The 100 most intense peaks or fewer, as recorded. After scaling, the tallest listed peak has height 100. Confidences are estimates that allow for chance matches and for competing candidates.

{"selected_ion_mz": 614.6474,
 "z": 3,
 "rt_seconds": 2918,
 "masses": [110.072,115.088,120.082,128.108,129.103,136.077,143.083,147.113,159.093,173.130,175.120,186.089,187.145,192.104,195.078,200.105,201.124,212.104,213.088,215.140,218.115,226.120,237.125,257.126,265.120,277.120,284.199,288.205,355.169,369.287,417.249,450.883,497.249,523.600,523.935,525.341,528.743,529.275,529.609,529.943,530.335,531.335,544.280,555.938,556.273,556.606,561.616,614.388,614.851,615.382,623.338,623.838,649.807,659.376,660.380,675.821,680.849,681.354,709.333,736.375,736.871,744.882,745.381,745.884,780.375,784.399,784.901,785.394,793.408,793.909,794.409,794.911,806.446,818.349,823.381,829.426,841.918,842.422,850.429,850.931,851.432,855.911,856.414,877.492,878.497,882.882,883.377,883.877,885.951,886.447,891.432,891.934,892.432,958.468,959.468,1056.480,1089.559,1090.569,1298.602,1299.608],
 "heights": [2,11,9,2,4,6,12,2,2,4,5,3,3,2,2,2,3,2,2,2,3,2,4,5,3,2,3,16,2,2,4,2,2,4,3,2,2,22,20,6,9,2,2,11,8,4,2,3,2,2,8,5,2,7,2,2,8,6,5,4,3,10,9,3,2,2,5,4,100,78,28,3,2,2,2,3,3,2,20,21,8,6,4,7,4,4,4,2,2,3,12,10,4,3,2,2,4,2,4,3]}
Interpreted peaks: 175.12 [y1 +R], 288.21 [y2 +L], 417.25 [y3 +E], 530.34 [y4 +L], 659.38 [y5 +E], 806.45 [y6 +F], 877.49 [y7 +A], 1089.56 [y9 +PD], 623.34 [y10(2+) +R], 680.85 [y11(2+) +D], 744.88 [y12(2+) +Q], 793.41 [y13(2+) +P], 529.28 [y13(3+)], 885.95 [y15(2+) +AN], 143.08 [b2 +AA], 257.13 [b3 +N], 850.43 [b8], 736.38 [y12-NH3(2+)], 784.40 [y13-H2O(2+)], 784.90 [y13-NH3(2+)], 841.92 [y14-NH3(2+)], 115.09 [a2], 186.09 [AN internal], 212.10 [NP internal], 213.09 [PD internal], 226.12 [PQ internal], 277.12 [FE internal], 497.25 [PQDR internal], 709.33 [PQDRPD internal], 120.08 [imm(F)], 529.61 [y13(3+) 13C], 529.94 [y13(3+) 13C2], 531.34 [y4 13C], 623.84 [y10(2+) 13C], 660.38 [y5 13C], 681.35 [y11(2+) 13C], 736.87 [y12-NH3(2+) 13C], 745.38 [y12(2+) 13C], 745.88 [y12(2+) 13C2], 793.91 [y13(2+) 13C], 794.41 [y13(2+) 13C2], 794.91 [y13(2+) 13C3], 842.42 [y14-NH3(2+) 13C], 851.43 [b8 13C], 878.50 [y7 13C], 886.45 [y15(2+) 13C], 1090.57 [y9 13C]
Rank 1: AANPQDRPDAFELELR [very high]
Modifications: none
Calculated monoisotopic mass: 1840.9068 Da
Matched intensity: 71%
Bonds covered: 15 of 15
Neutral mass: 1840.920 Da
Order not fixed by the main ion series: none

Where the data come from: Biological source: Homo sapiens. For these spectra the fragmentation method was HCD.